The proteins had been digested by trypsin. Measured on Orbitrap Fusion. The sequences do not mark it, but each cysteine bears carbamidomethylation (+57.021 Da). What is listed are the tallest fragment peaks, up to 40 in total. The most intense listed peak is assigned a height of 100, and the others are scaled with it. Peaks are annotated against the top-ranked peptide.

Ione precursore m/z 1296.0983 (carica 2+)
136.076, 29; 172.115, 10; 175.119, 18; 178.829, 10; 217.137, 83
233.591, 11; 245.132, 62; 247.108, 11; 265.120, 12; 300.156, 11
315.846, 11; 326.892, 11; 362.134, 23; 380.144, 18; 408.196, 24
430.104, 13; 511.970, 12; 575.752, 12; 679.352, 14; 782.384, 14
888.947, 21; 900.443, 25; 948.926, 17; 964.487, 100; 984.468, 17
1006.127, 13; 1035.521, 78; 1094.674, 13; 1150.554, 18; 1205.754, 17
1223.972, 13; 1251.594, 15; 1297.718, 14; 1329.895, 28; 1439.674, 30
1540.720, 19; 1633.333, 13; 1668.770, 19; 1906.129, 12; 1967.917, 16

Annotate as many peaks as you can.
136.08: imm. Y
175.12: y1+
217.14: a2+
245.13: b2+
247.11: YT-H2O internal
265.12: YT internal
300.16: PTT internal
362.13: YTD-H2O internal
380.14: YTD internal
408.20: b3+
679.35: y5+
964.49: y8+
984.47: y19++
1035.52: y9+
1150.55: y10+
1251.59: y11+
1439.67: y13+
1540.72: y14+
1668.77: y16+
1967.92: y19+

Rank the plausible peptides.
MIYTDPTTGATTSTDAPSTNYLNR
Confidence in the match: 0.99
Runners-up: none

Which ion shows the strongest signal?
That peak, m/z 964.487, is y8+: the last 8 residues (PSTNYLNR), charge 1+.

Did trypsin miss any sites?
None present.

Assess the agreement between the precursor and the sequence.
-1.4 ppm, based on a calculated m/z of 1296.1001.

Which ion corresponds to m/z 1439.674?
The signal at m/z 1439.674 is annotated y13+: the last 13 residues (TSTDAPSTNYLNR), charge 1+.